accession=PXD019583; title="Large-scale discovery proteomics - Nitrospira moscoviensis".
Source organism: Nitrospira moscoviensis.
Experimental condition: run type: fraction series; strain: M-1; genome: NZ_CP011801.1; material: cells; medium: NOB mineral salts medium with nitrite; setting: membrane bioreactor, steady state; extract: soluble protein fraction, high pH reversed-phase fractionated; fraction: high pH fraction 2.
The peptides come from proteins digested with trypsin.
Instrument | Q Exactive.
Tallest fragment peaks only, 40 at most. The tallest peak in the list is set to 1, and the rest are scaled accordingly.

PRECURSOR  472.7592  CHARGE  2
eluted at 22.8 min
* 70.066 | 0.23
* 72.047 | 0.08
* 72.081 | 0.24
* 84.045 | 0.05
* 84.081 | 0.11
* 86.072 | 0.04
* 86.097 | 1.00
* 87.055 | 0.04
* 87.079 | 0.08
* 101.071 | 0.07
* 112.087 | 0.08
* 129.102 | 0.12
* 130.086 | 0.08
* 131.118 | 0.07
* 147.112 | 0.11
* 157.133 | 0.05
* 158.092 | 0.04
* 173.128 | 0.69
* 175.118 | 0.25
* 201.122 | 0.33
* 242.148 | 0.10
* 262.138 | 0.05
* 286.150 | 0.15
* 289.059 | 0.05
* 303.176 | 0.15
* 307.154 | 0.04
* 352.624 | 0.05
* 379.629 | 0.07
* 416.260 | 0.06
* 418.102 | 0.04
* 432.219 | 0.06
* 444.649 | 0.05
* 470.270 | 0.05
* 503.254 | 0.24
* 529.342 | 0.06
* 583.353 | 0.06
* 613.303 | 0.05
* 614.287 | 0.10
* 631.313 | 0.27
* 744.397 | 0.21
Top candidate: SLLQAEQR (near certain)
Mods: none
Calculated mass: 943.5087 Da
Cleavages seen: 6 of 7
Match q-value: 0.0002
Source protein: Uncharacterized protein (NITMOv2_4135, A0A0K2GIS9)
Protein positions: 47-54
Organism: Nitrospira moscoviensis
Neutral mass: 943.504 Da
Residues the ladder does not order: S1-L2
Assigned peaks: y1+ (175.118) | y2+ (303.176) | y3+ (432.219) | y4+ (503.254) | y5+ (631.313) | y6+ (744.397) | b2+ (201.122) | y1-NH3+ (158.092) | y2-NH3+ (286.150) | y5-H2O+ (613.303) | y5-NH3+ (614.287) | y5-H2O++ (307.154) | a2+ (173.128) | internal-LQ (242.148) | immonium E-H2O (84.045) | immonium L/I (86.097) | immonium Q (101.071) | immonium R-NH3 (112.087)